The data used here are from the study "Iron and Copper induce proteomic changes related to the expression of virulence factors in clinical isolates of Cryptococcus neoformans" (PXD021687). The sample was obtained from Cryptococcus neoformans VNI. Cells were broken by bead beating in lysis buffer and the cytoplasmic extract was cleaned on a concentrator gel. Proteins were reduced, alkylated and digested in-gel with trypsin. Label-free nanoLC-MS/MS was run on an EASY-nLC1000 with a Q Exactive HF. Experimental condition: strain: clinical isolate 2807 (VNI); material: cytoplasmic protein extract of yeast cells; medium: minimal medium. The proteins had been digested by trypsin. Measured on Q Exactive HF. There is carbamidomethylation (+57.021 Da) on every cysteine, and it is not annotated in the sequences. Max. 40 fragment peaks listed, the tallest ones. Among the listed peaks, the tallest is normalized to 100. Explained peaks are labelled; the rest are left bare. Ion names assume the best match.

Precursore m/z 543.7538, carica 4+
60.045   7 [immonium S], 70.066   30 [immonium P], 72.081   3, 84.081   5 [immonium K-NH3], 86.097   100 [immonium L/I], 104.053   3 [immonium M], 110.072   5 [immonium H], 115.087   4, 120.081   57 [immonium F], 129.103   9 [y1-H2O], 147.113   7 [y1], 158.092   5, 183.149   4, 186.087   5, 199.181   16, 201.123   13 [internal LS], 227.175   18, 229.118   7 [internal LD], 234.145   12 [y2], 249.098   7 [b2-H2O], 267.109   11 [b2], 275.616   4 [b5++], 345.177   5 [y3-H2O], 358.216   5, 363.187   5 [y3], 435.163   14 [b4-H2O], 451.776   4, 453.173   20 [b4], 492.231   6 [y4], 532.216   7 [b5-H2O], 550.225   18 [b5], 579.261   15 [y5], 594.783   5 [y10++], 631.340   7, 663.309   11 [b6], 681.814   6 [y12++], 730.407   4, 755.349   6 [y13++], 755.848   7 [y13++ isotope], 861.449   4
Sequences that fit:
1) EHGEPLFSSHMLDLSEESK, 0.99
Modifications: none | Calculated mass: 2170.9841 Da | Share of listed intensity explained: 83% | Backbone bonds with an ion: 11 of 18 | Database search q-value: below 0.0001 | Source protein: Fructose-bisphosphate aldolase (CNAG_06770, J9VI18) | Protein's organism: Cryptococcus neoformans | Precursor neutral mass: 2170.986 Da | Order not fixed by the main ion series: E1-H2, G3-E4, H10-L14